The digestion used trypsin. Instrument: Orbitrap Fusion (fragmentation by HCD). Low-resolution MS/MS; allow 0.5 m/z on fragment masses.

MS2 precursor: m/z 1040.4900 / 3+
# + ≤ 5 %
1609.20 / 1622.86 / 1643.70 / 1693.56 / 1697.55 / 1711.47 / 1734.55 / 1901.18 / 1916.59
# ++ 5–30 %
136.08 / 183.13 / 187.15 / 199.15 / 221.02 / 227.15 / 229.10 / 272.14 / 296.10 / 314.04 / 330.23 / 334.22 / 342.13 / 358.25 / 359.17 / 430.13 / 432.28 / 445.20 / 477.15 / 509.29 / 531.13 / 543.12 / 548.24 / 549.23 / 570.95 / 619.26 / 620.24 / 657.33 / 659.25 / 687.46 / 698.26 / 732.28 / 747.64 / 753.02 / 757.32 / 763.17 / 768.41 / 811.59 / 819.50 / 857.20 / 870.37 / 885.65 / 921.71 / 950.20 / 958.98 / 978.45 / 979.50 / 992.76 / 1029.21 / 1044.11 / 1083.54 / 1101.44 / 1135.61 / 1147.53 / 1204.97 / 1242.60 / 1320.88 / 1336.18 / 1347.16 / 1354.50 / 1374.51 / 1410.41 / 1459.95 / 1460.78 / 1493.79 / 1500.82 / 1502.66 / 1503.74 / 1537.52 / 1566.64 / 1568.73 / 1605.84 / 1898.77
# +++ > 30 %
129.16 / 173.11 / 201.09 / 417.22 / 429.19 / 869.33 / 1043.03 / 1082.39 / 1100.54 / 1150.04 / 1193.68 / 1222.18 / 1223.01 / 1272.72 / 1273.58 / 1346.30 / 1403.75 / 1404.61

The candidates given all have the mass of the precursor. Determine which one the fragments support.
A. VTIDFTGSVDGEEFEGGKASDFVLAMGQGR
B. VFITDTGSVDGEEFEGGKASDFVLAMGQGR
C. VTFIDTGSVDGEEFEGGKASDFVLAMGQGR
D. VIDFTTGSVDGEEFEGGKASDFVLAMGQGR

Answer: A
Matches among the b and y ions: 24 for A, 18 for B, 20 for C and 18 for D.

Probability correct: 0.99
Labelled peaks: y4 at 417.22, y5 at 548.24, y6 at 619.26, y7 at 732.28, y9 at 978.45, y15 at 1493.79, y15^2+ at 747.64, y16 at 1622.86, y17^2+ at 885.65, y18 at 1898.77, y18^2+ at 950.20, y20^2+ at 1043.03, y21^2+ at 1100.54, y22^2+ at 1150.04, y23^2+ at 1193.68, y24^2+ at 1222.18, y25^2+ at 1272.72, y26^2+ at 1346.30, y27^2+ at 1403.75, b2 at 201.09, b3 at 314.04, b4 at 429.19, y3-H2O at 342.13, y5-NH3 at 531.13, y16-NH3 at 1605.84, b2-H2O at 183.13, b3-H2O at 296.10, b6-H2O at 659.25, a2 at 173.11, b4 M+1 at 430.13, y9 M+1 at 979.50